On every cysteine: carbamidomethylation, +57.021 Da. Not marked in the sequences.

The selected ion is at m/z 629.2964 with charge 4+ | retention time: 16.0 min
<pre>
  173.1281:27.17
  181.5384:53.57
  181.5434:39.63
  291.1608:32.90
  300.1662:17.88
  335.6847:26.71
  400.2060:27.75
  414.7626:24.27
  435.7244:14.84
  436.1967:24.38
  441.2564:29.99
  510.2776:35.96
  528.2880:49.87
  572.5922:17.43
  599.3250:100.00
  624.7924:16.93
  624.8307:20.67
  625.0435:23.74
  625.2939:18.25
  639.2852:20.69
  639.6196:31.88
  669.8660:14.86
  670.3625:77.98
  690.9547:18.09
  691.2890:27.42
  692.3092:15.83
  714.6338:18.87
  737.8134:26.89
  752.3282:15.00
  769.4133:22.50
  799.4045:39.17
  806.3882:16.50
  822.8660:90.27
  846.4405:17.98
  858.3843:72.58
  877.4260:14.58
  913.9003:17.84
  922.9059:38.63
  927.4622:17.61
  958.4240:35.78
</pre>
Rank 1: RAAAASAAEAGIATTGTEDSDDALLK with a calcium ion in place of two protons (+37.947 Da) (unlocalised)
Estimated confidence: low, 40%
Marked peaks:
<pre>
  173.1281:27.17 (?)
  181.5384:53.57 (?)
  181.5434:39.63 (?)
  291.1608:32.90 (b7-H2O++)
  300.1662:17.88 (b7++)
  335.6847:26.71 (b8++)
  400.2060:27.75 (b9++)
  414.7626:24.27 (?)
  435.7244:14.84 (b10++)
  436.1967:24.38 (?)
  441.2564:29.99 (b5)
  510.2776:35.96 (b6-H2O)
  528.2880:49.87 (b6)
  572.5922:17.43 (?)
  599.3250:100.00 (b7)
  624.7924:16.93 (p-H2O++++)
  624.8307:20.67 (?)
  625.0435:23.74 (p-NH3++++)
  625.2939:18.25 (p-NH3++++ M+1)
  639.2852:20.69 (?)
  639.6196:31.88 (?)
  669.8660:14.86 (?)
  670.3625:77.98 (b8)
  690.9547:18.09 (?)
  691.2890:27.42 (?)
  692.3092:15.83 (?)
  714.6338:18.87 (?)
  737.8134:26.89 (y14++)
  752.3282:15.00 (?)
  769.4133:22.50 (?)
  799.4045:39.17 (b9)
  806.3882:16.50 (?)
  822.8660:90.27 (y16++)
  846.4405:17.98 (?)
  858.3843:72.58 (y17++)
  877.4260:14.58 (?)
  913.9003:17.84 (y18-H2O++)
  922.9059:38.63 (y18++)
  927.4622:17.61 (b11)
  958.4240:35.78 (y19++)
</pre>

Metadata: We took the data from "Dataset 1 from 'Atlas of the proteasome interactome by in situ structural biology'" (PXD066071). Sample origin: Homo sapiens. In situ photo-crosslinking (SDA, UV) of HCT116 cells with a tagged proteasome subunit, followed by pull-down and crosslinking mass spectrometry to map proteasome interactions. These runs are size-exclusion fractions of enriched crosslinked peptides from the 26S proteasome, measured with a BoxCar method. Recorded for this sample: treatment: in situ SDA crosslinking with UV; fraction: SEC fraction 6. The peptides come from proteins digested with trypsin. Instrument of acquisition: Orbitrap Eclipse.